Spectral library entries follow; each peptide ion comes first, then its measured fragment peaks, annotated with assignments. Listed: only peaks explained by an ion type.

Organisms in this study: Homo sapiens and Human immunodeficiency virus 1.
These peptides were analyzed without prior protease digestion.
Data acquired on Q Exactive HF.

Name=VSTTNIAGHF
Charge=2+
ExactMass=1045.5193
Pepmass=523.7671
mz	int	assignment
74.060	347	Imm-T
86.097	999	Imm-L/I
110.071	333	Imm-H
120.081	484	Imm-F
159.113	536	a2
166.086	196	y1
169.097	91	b2-H2O
175.108	124	int. TT-CO
185.092	126	int. TT-H2O
187.108	508	b2
195.088	150	int. GH
203.102	109	int. TT
266.125	126	int. AGH
270.145	181	b3-H2O
303.145	347	y2
360.166	395	y3
371.192	73	b4-H2O
431.204	717	y4
544.288	316	y5
658.331	408	y6
759.378	311	y7
842.413	319	y8-H2O
860.425	272	y8
947.458	238	y9
Certainty: 99%

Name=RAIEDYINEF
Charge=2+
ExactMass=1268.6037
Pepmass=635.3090
mz	int	assignment
102.055	346	Imm-E
120.081	830	Imm-F
136.076	937	Imm-Y
166.086	547	y1
216.098	110	int. NE-CO
226.082	205	int. NE-H2O
228.134	127	int. IN
244.093	351	int. NE
277.118	370	y2-H2O
277.155	45	int. YI
295.129	45	y2
341.229	47	b3
585.299	447	b5
748.361	999	b6
833.450	285	a7
861.445	709	b7
975.489	419	b8
1076.535	76	a9
1104.529	147	b9
Certainty: 99%

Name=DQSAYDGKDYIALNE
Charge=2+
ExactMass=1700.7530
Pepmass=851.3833
mz	int	assignment
136.076	263	Imm-Y
148.061	105	y1
157.133	124	int. IA-CO
185.129	166	int. IA
216.098	72	a2
226.082	144	b2-H2O
227.066	194	b2-NH3
228.134	228	int. LN
244.093	633	b2
245.077	545	y2-NH3
262.104	999	y2
299.171	105	int. ALN
313.114	332	b3-H2O
331.125	190	b3
358.161	127	y3-NH3
375.188	195	y3
384.151	408	b4-H2O
402.162	114	b4
429.198	84	y4-NH3
446.225	120	y4
463.219	90	int. DYIA
565.226	103	b5
680.253	90	b6
980.396	170	b9
1022.516	122	y9
1115.465	212	a10
1125.448	82	b10-H2O
1137.543	135	y10
1143.459	616	b10
1228.549	174	a11
1238.532	117	b11-H2O
1256.544	450	b11
1283.580	73	y11-NH3
1299.587	88	a12
1300.605	178	y11
1309.571	180	b12-H2O
1327.582	626	b12
1440.666	234	b13
1458.676	131	y13
Certainty: 99%

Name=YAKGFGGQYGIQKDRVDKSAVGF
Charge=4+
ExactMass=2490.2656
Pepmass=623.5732
mz	int	assignment
200.140	69	int. AK
207.113	214	a2
223.108	218	y2
235.108	99	b2
567.293	50	b5
606.300	54	b6-H2O
608.342	38	y6
681.334	98	b7
781.398	46	a8
809.394	374	b8
934.483	31	y17 2+
962.997	69	y18 2+
978.535	80	y9
1029.478	97	b10
1075.554	29	y10-H2O
1221.655	90	y11
1332.698	64	y12-NH3
1349.716	264	y12
1519.822	999	y14
1664.877	38	y15-H2O
1682.885	973	y15
1793.916	30	y16-NH3
1906.976	223	y18-H2O
1924.989	161	y18
2129.073	532	y20
2240.154	183	y21-NH3
2257.170	703	y21
2269.175	202	b21
2491.271	952	prec
Certainty: 99%

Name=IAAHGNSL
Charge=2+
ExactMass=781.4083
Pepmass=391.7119
mz	int	assignment
60.045	39	Imm-S
86.097	999	Imm-L/I
110.071	82	Imm-H
132.102	122	y1
157.133	101	a2
185.128	67	b2
201.123	19	y2-H2O
209.103	26	int. AH
219.134	61	y2
280.140	20	int. AAH
337.161	12	int. AAHG
380.168	13	int. AHGN
527.256	17	y5
564.288	28	b6
581.268	14	y6-NH3
598.294	27	y6
633.310	18	b7-H2O
651.320	42	b7
652.303	34	y7-NH3
669.331	50	y7
Certainty: 99%